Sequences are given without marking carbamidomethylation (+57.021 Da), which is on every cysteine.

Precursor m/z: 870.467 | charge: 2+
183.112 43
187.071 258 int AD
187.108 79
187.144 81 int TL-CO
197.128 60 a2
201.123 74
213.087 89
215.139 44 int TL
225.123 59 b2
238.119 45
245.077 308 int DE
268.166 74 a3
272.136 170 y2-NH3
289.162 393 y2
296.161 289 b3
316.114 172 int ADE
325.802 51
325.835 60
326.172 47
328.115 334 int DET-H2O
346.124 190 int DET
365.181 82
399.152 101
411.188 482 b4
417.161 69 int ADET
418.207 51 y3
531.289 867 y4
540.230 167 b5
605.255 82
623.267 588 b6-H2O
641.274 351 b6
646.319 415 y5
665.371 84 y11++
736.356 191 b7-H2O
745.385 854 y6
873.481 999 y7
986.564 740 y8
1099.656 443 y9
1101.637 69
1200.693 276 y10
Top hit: [Gln->pyro-Glu]-QLADETLLKVDLENR, probability 99%
Modified residues: cyclisation to pyroglutamate on the N-terminus; Monoisotopic mass: 1738.9101 Da; Intensity explained: 92%; Backbone bonds with an ion: 12 of 14; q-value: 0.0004; Neutral mass: 1738.919 Da; Order not shown by the fragments: Q1-L2, N14-R15

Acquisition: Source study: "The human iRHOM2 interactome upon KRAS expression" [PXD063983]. In terms of species, the sample is from Homo sapiens. The study asks which proteins bind the ADAM17 cofactor iRhom2 when oncogenic KRAS signalling is active. HA-tagged iRhom2, or empty vector as a bait control, was pulled down with anti-HA beads from HEK293T cells co-expressing GFP or KRAS G12V, in three independent experiments. Sample details: material: cells (anti-HA immunoprecipitate); genotype: HA-iRhom2 wild type; treatment: GFP control; medium: DMEM high glucose with 10% FBS; extract: anti-HA pull-down, on-bead tryptic digest. The digest was prepared with trypsin. The fragmentation method was HCD, and the measurements were made on Q Exactive.